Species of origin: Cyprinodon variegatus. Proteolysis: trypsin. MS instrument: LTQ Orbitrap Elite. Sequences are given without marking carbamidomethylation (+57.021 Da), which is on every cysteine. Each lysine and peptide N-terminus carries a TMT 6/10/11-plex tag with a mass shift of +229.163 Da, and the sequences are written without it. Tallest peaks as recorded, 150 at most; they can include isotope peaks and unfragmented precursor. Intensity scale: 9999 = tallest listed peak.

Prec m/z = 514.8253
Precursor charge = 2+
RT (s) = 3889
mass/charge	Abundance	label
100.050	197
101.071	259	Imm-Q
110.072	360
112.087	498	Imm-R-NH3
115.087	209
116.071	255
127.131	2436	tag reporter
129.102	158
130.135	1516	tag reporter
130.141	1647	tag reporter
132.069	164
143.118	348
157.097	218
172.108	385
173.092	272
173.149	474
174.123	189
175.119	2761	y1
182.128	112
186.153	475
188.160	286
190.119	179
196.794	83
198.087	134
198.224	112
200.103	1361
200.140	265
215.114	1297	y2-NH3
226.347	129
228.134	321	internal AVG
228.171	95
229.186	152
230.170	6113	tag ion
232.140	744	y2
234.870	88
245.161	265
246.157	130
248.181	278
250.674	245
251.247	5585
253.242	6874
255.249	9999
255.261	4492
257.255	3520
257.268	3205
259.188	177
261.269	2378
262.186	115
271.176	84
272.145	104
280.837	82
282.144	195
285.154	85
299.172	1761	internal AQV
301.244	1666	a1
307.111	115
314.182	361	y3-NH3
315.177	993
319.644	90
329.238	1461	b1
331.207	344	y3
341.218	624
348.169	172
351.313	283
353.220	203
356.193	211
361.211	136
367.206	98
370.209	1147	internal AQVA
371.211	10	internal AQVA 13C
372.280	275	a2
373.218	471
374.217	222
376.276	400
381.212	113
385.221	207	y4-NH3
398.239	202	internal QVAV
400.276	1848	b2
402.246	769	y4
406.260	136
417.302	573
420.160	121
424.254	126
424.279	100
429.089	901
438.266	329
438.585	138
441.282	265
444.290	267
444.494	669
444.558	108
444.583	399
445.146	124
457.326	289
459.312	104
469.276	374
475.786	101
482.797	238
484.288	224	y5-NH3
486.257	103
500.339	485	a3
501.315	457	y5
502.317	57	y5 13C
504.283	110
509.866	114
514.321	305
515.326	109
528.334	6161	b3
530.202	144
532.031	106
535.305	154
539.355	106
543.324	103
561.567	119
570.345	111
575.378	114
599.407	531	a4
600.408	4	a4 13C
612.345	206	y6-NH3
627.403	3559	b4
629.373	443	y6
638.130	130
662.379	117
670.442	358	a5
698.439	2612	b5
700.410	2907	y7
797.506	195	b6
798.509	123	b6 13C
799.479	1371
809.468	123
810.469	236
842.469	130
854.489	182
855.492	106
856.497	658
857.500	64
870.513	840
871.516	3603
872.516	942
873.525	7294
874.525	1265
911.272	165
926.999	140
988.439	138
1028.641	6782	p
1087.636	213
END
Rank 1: VAQVAVGR, confident
Mods: only the fixed ones
Elemental formula: C42[13C]4H82N13[15N]O12
Error: +1.9 ppm
Share of listed intensity explained: 42%
Cleavages seen: 7 of 7
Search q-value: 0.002
Protein: UDP-glucose 4-epimerase (A0A3Q2FNY4)
Protein's organism: Cyprinodon variegatus
Neutral mass: 1027.636 Da
Cleavage: one end was not made by the enzyme
Order not shown by the fragments: none